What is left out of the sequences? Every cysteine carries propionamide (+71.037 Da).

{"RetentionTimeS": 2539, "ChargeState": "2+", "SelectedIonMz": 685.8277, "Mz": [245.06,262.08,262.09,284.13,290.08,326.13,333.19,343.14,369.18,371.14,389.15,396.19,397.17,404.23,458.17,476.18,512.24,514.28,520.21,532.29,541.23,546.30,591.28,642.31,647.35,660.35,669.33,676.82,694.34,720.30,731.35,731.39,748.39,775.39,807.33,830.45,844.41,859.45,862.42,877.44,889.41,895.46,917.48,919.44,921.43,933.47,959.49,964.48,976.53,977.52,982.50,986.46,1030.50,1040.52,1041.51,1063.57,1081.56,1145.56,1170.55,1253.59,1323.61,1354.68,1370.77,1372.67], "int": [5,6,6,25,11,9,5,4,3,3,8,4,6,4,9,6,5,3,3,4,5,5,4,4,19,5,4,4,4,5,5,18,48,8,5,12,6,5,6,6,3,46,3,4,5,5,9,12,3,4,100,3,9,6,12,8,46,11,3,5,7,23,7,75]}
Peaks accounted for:
333.19: y3+
546.30: y5+
647.35: y6+
748.39: y7+
895.46: y8+
982.50: y9+
1081.56: y10+
290.08: b2+
389.15: b3+
476.18: b4+
964.48: y9-H2O+
371.14: b3-H2O+
458.17: b4-H2O+
807.33: b7-H2O+
262.08: a2+
676.82: prec-H2O++
ID: DCVSFTTNVSAR
Certainty: 99%
Mods: only the fixed ones; Explained intensity: 47%; Cleavages seen: 7 of 11; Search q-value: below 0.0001; Protein's organism: Homo sapiens; Neutral mass: 1369.641 Da; Order taken from the database: D1-C2, N8-V9, S10-R12

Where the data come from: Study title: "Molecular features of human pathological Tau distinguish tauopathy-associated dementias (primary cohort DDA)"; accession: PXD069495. Species of origin: Homo sapiens. Sample conditions: material: cerebral cortex; clinical group: chronic traumatic encephalopathy; extract: sarkosyl-insoluble fraction. Protein digestion was performed with trypsin. Note that the instrument was timsTOF Pro.